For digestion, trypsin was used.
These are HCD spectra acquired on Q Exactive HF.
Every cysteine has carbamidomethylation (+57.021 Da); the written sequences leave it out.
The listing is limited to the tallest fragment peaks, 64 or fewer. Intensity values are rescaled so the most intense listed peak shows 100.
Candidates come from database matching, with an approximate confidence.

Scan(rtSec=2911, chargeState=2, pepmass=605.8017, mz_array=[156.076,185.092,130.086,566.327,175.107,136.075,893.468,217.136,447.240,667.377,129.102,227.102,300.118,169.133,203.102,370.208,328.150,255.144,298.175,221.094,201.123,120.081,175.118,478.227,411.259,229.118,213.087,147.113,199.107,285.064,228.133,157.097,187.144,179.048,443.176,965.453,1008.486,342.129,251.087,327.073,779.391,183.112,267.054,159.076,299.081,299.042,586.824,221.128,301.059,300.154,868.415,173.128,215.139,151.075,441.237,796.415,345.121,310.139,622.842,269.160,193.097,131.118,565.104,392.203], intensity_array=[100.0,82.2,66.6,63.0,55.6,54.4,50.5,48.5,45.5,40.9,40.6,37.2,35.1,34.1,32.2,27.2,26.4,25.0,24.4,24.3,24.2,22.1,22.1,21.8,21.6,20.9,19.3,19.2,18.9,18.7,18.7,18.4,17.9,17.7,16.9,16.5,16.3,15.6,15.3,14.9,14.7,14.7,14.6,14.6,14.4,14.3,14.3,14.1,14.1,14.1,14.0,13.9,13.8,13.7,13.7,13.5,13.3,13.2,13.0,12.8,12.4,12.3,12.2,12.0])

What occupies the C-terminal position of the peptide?
H, histidine.

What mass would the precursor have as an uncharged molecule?
M = (m/z − 1.00728) × 2 = 1209.589 Da.

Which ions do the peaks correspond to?
156.076 is y1, 185.092 is b2-H2O, 566.327 is y5, 175.107 is a2, 893.468 is y8, 447.240 is y8^2+, 667.377 is y6, 300.118 is b3-H2O, 203.102 is b2, 370.208 is y3, 328.150 is int(PET), 298.175 is int(TPV), 411.259 is int(PVTL), 443.176 is int(TDPE), 1008.486 is y9, 342.129 is int(DPE), 796.415 is y7, 310.139 is int(PET-H2O), 269.160 is y2

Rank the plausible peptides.
TTDPETPVTLH (confidence 99%)

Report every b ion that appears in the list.
b2.